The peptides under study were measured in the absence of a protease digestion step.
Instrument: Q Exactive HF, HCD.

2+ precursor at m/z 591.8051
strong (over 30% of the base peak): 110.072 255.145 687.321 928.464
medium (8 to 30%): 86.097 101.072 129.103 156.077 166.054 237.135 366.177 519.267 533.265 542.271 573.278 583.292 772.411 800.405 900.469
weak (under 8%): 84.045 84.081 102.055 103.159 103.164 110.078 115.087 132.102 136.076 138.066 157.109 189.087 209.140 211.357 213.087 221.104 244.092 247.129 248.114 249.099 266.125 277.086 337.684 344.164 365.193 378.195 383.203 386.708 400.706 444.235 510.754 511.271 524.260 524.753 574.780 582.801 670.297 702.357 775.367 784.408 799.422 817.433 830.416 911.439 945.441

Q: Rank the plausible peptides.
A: RTWENIQHV, probability 0.99

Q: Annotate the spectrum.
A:
imm(E-18) 84.045
imm(L/I) 86.097
imm(Q) 101.072
imm(E) 102.055
imm(H) 110.072
y2-18 237.135
internal EN 244.092
y2 255.145
internal QH 266.125
b5^2 344.164
y3-18 365.193
y3-17 366.177
y3 383.203
b6^2 400.706
b3 444.235
b8-18^2 524.260
b8-17^2 524.753
b8^2 533.265
b4 573.278
prec-18^2 582.801
prec-17^2 583.292
b5-17 670.297
b5 687.321
a6 772.411
b6 800.405
a7 900.469
b7-17 911.439
b7 928.464

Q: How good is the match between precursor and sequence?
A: The m/z calculates to 591.8044, so the error is +1.3 ppm.